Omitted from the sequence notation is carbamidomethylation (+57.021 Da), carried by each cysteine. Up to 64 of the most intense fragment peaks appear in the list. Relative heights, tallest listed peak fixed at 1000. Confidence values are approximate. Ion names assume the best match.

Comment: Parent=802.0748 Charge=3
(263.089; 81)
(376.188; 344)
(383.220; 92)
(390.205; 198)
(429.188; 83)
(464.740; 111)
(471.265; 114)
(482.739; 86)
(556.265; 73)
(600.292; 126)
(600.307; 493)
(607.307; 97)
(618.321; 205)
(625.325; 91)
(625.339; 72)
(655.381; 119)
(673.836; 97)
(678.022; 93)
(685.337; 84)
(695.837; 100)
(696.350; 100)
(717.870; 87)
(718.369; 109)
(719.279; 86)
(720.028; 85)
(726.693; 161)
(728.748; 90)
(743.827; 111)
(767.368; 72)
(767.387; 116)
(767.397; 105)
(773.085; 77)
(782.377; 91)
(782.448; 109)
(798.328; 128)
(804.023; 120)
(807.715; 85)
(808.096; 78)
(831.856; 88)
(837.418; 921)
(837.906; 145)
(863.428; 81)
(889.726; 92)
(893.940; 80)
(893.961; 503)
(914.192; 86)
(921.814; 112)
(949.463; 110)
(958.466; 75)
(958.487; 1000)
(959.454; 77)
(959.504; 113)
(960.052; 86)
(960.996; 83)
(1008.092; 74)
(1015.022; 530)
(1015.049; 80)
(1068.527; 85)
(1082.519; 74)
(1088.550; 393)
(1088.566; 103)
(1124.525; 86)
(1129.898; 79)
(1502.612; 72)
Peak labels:
mz,ion
767.397,y7+
695.837,y12++
837.418,y15++
893.961,y16++
958.487,y17++
1015.022,y18++
1088.550,y19++
376.188,b3+
618.321,b5+
949.463,y17-H2O++
471.265,b4-H2O+
600.307,b5-H2O+
390.205,int. FIE
Potential peptides:
1. EVFIEIPSVHWSNVGGLEYTK (good)
Formula: C112H166N26O33 | Precursor error: -3.5 ppm | Intensity explained: 51% | Backbone bonds with an ion: 7 of 20 | Protein: VCP-like ATPase (NEF87_004010, A0ABY6HW16) | Residues: 456-476 | Protein's organism: Candidatus Lokiarchaeum | Measured neutral mass: 2403.203 Da | Residues the ladder does not order: E1-V2, P7-V9, H10-V14, G15-K21

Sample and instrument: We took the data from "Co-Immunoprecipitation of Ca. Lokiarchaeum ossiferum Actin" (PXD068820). The sample originates from Candidatus Lokiarchaeum ossiferum. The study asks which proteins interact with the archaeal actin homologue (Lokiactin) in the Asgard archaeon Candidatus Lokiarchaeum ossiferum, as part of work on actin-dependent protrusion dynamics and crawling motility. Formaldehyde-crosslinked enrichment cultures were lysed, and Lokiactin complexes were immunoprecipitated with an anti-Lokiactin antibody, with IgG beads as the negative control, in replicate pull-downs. The digestion used trypsin. Mass spectrometer used: timsTOF HT.